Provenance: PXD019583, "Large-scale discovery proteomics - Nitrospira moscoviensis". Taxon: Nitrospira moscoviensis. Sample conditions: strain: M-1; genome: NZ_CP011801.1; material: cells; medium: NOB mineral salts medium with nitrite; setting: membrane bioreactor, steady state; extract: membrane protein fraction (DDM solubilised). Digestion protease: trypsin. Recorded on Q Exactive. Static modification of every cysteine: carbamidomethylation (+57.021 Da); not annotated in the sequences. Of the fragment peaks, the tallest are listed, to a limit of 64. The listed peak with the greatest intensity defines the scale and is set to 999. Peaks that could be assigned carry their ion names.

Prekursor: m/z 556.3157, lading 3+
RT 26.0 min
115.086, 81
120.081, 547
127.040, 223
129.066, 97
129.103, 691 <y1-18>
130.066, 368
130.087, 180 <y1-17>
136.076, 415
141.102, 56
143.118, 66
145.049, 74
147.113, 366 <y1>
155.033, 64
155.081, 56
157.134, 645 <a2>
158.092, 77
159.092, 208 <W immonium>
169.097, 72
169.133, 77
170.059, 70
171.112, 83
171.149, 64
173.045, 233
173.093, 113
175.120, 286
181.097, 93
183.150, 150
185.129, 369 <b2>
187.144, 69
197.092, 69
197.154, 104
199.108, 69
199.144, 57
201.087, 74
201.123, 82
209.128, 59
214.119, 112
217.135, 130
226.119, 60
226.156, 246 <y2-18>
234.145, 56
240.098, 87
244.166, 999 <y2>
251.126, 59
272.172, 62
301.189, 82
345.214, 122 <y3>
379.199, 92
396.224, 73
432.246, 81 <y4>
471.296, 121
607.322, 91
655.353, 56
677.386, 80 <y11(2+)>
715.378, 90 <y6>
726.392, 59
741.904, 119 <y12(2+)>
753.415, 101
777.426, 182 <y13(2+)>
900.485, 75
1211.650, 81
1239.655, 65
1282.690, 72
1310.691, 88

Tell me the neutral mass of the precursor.
Taking the proton mass 1.00728 off the m/z and then multiplying by 3 gives 1665.925 Da.

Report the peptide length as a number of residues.
The peptide is 14 residues long.

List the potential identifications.
LAEQQLRLPWSTPK
Estimated confidence: very high

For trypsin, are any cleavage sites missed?
The number of missed sites is 1: after R7.

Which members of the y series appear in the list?
y1, y2, y3, y4, y6, y11, y12 and y13.

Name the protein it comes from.
TniQ domain-containing protein (NITMOv2_0117, A0A0K2G7H6), residues 237 to 250.